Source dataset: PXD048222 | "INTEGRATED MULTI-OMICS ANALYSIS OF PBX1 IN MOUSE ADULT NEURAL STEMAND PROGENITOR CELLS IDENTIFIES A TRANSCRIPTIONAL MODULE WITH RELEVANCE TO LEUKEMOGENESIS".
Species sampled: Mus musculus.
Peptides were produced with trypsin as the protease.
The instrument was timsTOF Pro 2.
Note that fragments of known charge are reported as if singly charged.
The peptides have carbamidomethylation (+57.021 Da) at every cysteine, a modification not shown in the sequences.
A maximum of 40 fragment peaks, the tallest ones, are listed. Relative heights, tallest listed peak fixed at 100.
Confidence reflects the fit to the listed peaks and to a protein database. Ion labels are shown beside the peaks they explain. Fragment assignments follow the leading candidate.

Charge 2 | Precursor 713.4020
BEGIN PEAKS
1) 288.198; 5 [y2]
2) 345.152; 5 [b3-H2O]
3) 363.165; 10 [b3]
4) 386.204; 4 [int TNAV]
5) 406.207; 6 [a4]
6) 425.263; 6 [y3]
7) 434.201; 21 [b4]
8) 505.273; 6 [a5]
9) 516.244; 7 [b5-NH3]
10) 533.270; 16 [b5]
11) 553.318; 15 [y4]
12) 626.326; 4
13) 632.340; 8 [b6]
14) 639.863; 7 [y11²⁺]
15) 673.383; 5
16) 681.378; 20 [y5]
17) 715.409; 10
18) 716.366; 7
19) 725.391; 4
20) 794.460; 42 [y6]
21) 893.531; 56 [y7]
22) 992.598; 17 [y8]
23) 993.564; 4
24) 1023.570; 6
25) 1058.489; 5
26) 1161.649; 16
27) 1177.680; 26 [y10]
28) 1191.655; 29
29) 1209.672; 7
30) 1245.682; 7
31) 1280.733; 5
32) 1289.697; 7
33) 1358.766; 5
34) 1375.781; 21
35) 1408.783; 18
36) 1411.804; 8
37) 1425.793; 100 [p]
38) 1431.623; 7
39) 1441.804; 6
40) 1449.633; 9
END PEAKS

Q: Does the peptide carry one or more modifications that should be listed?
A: No.

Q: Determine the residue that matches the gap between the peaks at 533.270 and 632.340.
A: Between the peaks lies a gap of 99.070, matching valine (V), for which the residue mass is 99.068.

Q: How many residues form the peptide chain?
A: Number of residues: 12.

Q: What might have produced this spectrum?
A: FTNAVVLQQHIR, 99%

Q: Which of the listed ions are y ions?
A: y2, y3, y4, y5, y6, y7, y8, y10 and y11.

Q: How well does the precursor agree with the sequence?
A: Calculation gives m/z 713.4017, hence an error of +0.4 ppm.